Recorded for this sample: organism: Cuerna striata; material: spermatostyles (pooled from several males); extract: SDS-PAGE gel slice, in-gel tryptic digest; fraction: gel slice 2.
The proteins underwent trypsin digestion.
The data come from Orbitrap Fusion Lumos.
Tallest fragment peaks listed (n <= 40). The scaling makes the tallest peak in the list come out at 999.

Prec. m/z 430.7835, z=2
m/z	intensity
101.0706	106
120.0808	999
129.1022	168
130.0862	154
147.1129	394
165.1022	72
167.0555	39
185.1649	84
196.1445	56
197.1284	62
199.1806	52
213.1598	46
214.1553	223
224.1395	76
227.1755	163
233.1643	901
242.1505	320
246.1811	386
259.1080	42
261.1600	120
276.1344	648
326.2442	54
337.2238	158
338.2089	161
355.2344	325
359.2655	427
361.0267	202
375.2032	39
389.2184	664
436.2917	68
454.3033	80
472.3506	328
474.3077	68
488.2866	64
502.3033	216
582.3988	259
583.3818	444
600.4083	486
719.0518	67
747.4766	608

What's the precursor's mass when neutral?
859.552 Da, where the mass equals 2 times (m/z − 1.00728).

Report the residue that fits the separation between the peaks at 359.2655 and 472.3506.
The gap amounts to 113.0851; the matching residue is leucine or isoleucine (L/I) at residue mass 113.0841.

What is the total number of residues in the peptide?
7 residues long.

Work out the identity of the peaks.
m/z 120.0808: immonium F
m/z 233.1643: a2
m/z 389.2184: b3
m/z 276.1344: int FQ
m/z 747.4766: y6
m/z 600.4083: y5
m/z 583.3818: y5-17
m/z 359.2655: y3
m/z 147.1129: y1
m/z 246.1811: y2
m/z 472.3506: y4
m/z 355.2344: int QIL
m/z 242.1505: int QI
m/z 214.1553: int QI-28
m/z 502.3033: b4
m/z 129.1022: y1-18
m/z 227.1755: int IL
m/z 130.0862: y1-17
m/z 261.1600: b2
m/z 101.0706: immonium Q
m/z 185.1649: int LV-28
m/z 454.3033: int QILV
m/z 474.3077: a4
m/z 326.2442: int ILV
m/z 199.1806: int IL-28
m/z 213.1598: int LV

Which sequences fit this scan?
  LFQILVK, 0.99